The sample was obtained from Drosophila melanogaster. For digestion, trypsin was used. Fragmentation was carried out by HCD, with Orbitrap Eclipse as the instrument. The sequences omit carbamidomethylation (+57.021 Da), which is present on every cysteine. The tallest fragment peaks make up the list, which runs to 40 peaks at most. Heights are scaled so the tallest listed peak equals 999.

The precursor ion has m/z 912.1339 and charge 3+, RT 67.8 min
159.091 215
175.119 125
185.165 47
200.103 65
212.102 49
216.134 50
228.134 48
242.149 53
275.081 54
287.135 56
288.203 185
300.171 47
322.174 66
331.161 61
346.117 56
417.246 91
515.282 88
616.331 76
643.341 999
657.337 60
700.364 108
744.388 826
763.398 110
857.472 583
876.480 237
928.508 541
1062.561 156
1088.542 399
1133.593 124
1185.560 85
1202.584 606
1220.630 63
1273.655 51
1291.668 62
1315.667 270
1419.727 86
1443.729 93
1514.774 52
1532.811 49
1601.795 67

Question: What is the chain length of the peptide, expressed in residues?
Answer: Residues: 24.

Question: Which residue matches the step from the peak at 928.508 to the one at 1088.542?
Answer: The interval measures 160.034 and matches cysteine (C) with carbamidomethylation, residue mass 160.031.

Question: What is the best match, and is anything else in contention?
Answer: SKDLATFLWASAQLNCALTPEEIR
Match probability: 0.99

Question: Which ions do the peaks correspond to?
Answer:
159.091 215 imm(W)
175.119 125 y1
185.165 47 unknown
200.103 65 int AQ
212.102 49 unknown
216.134 50 b2
228.134 48 int LN
242.149 53 int QL
275.081 54 int NC
287.135 56 int SAQ
288.203 185 y2
300.171 47 int LW
322.174 66 y5(2+)
331.161 61 b3
346.117 56 int NCA
417.246 91 y3
515.282 88 b5
616.331 76 b6
643.341 999 y5
657.337 60 unknown
700.364 108 unknown
744.388 826 y6
763.398 110 b7
857.472 583 y7
876.480 237 b8
928.508 541 y8
1062.561 156 b9
1088.542 399 y9
1133.593 124 b10
1185.560 85 y10-NH3
1202.584 606 y10
1220.630 63 b11
1273.655 51 b12-H2O
1291.668 62 b12
1315.667 270 y11
1419.727 86 b13
1443.729 93 y12
1514.774 52 y13
1532.811 49 b14
1601.795 67 y14

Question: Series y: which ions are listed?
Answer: y1, y2, y3, y5, y6, y7, y8, y9, y10, y11, y12, y13 and y14.

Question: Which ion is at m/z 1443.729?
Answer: Peak m/z 1443.729 -> y12: the last 12 residues (QLNCALTPEEIR), charge 1+.